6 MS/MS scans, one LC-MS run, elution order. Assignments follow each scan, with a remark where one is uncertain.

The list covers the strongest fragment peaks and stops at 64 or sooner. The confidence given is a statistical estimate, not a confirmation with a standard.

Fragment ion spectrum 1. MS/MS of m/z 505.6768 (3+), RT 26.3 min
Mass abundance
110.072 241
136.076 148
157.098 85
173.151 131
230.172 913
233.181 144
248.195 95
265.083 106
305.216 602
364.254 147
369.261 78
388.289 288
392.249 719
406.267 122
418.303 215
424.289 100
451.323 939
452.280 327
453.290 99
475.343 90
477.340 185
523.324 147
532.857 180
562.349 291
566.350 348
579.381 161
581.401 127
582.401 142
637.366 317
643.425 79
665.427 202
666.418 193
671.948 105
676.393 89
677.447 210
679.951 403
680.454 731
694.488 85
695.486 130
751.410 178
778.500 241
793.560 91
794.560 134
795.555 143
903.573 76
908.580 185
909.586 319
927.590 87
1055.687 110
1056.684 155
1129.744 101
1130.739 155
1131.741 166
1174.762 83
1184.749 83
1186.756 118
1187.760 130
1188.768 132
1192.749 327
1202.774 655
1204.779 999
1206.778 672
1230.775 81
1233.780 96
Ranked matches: none found

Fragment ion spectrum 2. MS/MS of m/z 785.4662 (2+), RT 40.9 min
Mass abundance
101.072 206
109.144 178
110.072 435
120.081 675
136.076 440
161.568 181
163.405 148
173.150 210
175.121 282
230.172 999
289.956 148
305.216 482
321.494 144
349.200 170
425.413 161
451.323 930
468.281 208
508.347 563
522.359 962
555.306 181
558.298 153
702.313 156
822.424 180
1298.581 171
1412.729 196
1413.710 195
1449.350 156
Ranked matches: no reliable match

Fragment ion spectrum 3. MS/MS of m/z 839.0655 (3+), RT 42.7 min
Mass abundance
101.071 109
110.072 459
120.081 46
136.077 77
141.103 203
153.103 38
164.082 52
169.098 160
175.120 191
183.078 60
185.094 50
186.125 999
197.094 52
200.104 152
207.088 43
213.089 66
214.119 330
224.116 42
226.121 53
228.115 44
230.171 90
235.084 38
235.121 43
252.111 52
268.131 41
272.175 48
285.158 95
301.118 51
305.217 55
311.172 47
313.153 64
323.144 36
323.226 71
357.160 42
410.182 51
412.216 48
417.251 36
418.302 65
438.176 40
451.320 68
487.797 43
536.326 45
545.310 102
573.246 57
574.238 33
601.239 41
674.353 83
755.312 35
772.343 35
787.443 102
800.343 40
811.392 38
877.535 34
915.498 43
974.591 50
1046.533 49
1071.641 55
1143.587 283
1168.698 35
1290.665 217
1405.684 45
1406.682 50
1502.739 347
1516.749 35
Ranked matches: unknown

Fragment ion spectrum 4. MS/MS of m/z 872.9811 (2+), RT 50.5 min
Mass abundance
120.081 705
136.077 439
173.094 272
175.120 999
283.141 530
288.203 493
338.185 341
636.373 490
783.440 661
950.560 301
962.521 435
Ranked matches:
- [TMTpro]-SC[Carbamidomethyl]SLLPMNHIIR | very weak, 30%
- anything else | moderate, 70%
Ion assignments:
| m/z | ion |
|---|---|
| 175.120 | y1 |
| 783.440 | y6 |
| 288.203 | y2 |
| 962.521 | b6 |

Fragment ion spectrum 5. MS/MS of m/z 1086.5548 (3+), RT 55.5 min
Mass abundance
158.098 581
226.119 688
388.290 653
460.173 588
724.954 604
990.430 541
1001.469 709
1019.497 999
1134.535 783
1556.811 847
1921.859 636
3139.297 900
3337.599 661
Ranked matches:
- [Acetyl]-AEDGPQK[TMTpro]QQLEMPLVLDQDLTQQMR | weak, 60%
- anything else | weak, 40%
Ion assignments:
| m/z | ion |
|---|---|
| 1019.497 | y8 |
| 1556.811 | y13 |
| 1134.535 | y9 |
| 1001.469 | y8-H2O |

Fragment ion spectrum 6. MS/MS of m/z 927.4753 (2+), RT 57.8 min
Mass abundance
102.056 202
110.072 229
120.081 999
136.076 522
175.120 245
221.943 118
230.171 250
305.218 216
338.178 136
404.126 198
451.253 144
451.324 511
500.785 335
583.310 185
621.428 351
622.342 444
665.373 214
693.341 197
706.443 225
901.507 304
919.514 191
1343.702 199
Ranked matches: unassigned

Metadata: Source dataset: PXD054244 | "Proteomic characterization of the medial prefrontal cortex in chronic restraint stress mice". The sample was taken from Mus musculus. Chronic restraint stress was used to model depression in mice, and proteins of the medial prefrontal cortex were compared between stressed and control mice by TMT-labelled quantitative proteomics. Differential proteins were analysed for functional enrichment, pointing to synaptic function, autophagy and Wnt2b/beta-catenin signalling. Experimental condition: material: medial prefrontal cortex. Protease used: trypsin. Recorded on Orbitrap Fusion Lumos.